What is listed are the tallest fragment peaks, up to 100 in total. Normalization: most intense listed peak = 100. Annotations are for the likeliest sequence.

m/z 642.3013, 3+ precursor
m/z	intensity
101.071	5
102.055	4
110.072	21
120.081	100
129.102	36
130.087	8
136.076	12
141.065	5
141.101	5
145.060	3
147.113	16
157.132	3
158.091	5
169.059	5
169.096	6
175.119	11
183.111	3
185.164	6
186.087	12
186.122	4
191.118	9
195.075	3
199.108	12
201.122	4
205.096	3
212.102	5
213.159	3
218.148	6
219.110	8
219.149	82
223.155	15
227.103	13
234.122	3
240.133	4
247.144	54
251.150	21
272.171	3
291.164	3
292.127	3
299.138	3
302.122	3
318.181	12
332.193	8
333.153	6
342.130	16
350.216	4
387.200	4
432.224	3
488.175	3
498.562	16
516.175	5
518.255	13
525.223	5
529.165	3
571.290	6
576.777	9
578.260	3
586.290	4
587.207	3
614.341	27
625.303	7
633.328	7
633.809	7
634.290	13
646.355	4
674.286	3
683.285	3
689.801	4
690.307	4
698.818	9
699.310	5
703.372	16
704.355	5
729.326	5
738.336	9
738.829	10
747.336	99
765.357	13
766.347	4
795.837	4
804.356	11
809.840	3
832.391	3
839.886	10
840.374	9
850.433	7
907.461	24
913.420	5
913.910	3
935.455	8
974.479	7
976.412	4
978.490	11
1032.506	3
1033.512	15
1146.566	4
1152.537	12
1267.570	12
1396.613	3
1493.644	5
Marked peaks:
120.081  imm. F
747.336  y14++
219.149  a2
247.144  b2
129.102  y1-H2O
907.461  y9
703.372  y7
342.130  internal PED
147.113  y1
518.255  y5
227.103  internal PE
634.290  y12++
1267.570  y12
318.181  b3
199.108  internal PE-CO
186.087  internal AN
1152.537  y11
978.490  y10
804.356  y15++
738.829  y14-NH3++
839.886  y16++
576.777  y11++
738.336  y14-H2O++
698.818  y13++
130.087  y1-NH3
332.193  y3
850.433  y8
333.153  internal FAN
218.148  y2
516.175  internal PEDC(pam)
212.102  internal NP
158.091  internal AN-CO
913.420  y17++
102.055  imm. E
690.307  y13-H2O++ iso1
795.837  y15-NH3++
201.122  y2-NH3
689.801  y13-H2O++
186.122  internal GK
646.355  y6
1396.613  y13
205.096  internal GF
432.224  b4
First choice: VFANPEDC(pam)AGFGKGENAK, 0.90
Theoretical neutral mass: 1923.8785 Da
Intensity explained: 66%
Cleavages seen: 16 of 17
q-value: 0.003
Neutral mass: 1923.882 Da

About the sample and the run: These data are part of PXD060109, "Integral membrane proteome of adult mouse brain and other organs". This one is from Mus musculus. Sample details: genotype: wild type; material: lung; extract: integral membrane fraction (carbonate-extracted); time: adult. Proteolysis: trypsin.